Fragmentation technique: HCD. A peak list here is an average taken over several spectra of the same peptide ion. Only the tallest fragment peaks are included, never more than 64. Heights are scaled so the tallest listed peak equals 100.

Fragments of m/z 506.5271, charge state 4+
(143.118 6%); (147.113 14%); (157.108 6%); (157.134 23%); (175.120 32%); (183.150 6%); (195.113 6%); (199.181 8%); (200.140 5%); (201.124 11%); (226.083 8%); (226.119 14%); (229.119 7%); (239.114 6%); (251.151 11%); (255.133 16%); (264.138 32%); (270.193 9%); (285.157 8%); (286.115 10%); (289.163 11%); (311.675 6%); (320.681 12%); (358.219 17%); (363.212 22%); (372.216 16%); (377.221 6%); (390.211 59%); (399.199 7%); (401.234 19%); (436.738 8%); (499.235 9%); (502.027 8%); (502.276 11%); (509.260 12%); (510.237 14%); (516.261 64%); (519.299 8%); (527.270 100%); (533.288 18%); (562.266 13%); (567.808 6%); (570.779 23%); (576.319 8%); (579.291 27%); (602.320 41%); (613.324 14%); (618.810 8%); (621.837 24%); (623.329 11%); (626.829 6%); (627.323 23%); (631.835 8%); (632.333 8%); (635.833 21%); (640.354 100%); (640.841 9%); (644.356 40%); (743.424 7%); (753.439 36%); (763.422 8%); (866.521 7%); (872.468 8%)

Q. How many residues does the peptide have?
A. The peptide is 17 residues long.

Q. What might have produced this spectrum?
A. RLMDKVENGNIILHTNR (0.99)

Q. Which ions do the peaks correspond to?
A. y1-H2O at 157.108; y1 at 175.120; internal-VE-CO at 201.124; internal-VE at 229.119; internal-HT at 239.114; internal-LH at 251.151; y4-H2O²⁺ at 255.133; y4²⁺ at 264.138; b2 at 270.193; internal-GNI at 285.157; internal-NGN at 286.115; y2 at 289.163; y5-H2O²⁺ at 311.675; y5²⁺ at 320.681; b6-H2O²⁺ at 363.212; b6²⁺ at 372.216; y6²⁺ at 377.221; y3 at 390.211; internal-NGNI at 399.199; b3 at 401.234; b7²⁺ at 436.738; b4-NH3 at 499.235; prec-H2O⁴⁺ at 502.027; prec-NH3⁴⁺ at 502.276; y4-H2O at 509.260; b4 at 516.261; y9²⁺ at 519.299; y4 at 527.270; y10-NH3²⁺ at 567.808; b10-NH3²⁺ at 570.779; y10²⁺ at 576.319; b10²⁺ at 579.291; y5-NH3 at 623.329; b11-H2O²⁺ at 626.829; y11-H2O²⁺ at 631.835; y11-NH3²⁺ at 632.333; b11²⁺ at 635.833; y5 at 640.354; y11²⁺ at 640.841; b5 at 644.356; b6 at 743.424; y6 at 753.439; y7 at 866.521; b7 at 872.468